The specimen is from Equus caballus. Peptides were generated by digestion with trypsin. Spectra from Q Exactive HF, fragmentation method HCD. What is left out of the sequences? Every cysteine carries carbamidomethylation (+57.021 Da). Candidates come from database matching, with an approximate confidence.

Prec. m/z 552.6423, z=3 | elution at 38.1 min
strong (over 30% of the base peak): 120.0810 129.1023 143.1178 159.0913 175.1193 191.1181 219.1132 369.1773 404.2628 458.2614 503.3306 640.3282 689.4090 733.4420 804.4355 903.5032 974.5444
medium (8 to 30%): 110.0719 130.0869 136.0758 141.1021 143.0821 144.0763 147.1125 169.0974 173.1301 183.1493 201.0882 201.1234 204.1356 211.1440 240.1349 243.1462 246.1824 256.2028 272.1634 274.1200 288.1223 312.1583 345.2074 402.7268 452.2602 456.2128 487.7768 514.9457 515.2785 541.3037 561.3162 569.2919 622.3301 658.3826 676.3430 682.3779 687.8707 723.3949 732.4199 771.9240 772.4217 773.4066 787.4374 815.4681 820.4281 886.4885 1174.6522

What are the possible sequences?
LPAAESLAVDWVTRK [near certain, 99%]

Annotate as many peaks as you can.
y1-H2O	129.10
y1-NH3	130.09
internal PA-CO	141.10
internal AA	143.08
y1	147.11
immonium W	159.09
internal PA	169.10
internal SL-CO	173.13
a2	183.15
internal AE	201.09
internal SL	201.12
b2	211.14
internal PAA	240.13
y5(2+)	345.21
internal PAAE	369.18
y6(2+)	402.73
y3	404.26
y7(2+)	452.26
y8(2+)	487.78
y4	503.33
y14(3+)	514.95
y14(3+) M+1	515.28
b6	569.29
b7	682.38
y12(2+)	687.87
y5	689.41
y13(2+)	723.39
y14(2+)	771.92
y14(2+) M+1	772.42
y6	804.44
y7-NH3	886.49
y7	903.50
y8	974.54
y10	1174.65